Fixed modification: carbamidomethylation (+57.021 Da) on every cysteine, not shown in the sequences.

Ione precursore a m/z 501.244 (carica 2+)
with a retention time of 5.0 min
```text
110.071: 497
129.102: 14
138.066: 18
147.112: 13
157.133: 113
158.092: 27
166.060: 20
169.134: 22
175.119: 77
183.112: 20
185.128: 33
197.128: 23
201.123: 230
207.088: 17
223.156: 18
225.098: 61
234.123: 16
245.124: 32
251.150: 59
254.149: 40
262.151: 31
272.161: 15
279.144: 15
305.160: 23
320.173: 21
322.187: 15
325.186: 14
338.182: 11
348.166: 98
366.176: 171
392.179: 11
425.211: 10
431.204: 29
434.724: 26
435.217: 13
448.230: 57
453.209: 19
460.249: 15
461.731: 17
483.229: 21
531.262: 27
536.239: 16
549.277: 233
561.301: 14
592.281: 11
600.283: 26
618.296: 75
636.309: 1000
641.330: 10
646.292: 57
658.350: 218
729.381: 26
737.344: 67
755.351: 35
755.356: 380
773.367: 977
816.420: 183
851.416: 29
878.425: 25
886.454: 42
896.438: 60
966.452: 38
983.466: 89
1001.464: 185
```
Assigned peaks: 175.12 y1; 262.15 y2; 448.23 y3; 549.28 y4; 636.31 y5; 773.37 y6; 886.45 y7; 366.18 b3; 453.21 b4; 158.09 y1-NH3; 245.12 y2-NH3; 431.20 y3-NH3; 531.26 y4-H2O; 618.30 y5-H2O; 755.36 y6-H2O; 434.72 y7-H2O++; 435.22 y7-NH3++; 348.17 b3-H2O; 201.12 a2; 338.18 a3; 425.21 a4; 207.09 internal HS-H2O; 223.16 internal LH-CO; 225.10 internal HS; 251.15 internal LH; 110.07 immonium H
Putative peptide: DLHSTWSR
Confidence in the match: 0.99
Other possibilities: none close
Modifications: none | Calculated mass: 1000.4726 Da | Share of listed intensity explained: 73% | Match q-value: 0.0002 | Measured neutral mass: 1000.473 Da | Order taken from the database: none

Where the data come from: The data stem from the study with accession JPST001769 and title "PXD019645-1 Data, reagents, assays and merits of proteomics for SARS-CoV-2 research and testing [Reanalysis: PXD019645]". The proteins underwent trypsin digestion. The spectra were recorded on Orbitrap Fusion Lumos.